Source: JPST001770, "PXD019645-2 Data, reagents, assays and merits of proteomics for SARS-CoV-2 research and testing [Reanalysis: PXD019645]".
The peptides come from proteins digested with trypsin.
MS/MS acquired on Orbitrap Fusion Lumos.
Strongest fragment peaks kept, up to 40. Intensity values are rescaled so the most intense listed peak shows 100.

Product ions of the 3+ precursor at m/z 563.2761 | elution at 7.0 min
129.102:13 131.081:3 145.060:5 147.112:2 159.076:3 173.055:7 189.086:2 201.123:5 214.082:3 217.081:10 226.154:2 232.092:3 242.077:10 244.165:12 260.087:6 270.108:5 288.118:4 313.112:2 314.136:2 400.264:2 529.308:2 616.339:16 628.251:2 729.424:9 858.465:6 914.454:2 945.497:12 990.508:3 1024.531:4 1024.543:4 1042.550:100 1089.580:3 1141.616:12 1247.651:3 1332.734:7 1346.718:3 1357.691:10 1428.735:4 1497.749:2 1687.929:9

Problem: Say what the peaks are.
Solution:
* 147.112 = y1
* 244.165 = y2
* 400.264 = y3
* 529.308 = y4
* 616.339 = y5
* 729.424 = y6
* 858.465 = y7
* 945.497 = y8
* 1042.550 = y9
* 1141.616 = y10
* 1357.691 = y12
* 1428.735 = y13
* 173.055 = b2
* 260.087 = b3
* 129.102 = y1-H2O
* 226.154 = y2-H2O
* 1024.543 = y9-H2O
* 1497.749 = y14-H2O
* 242.077 = b3-H2O
* 313.112 = b4-H2O
* 628.251 = b7-H2O
* 145.060 = a2
* 232.092 = a3
* 131.081 = SA-CO internal
* 159.076 = SA internal
* 189.086 = SE-CO internal
* 201.123 = LS internal
* 217.081 = SE internal
* 270.108 = ASE-H2O internal
* 288.118 = ASE internal
* 314.136 = PSE internal

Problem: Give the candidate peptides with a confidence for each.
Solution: DGSASEVPSELSERPK
Confidence in the match: 0.99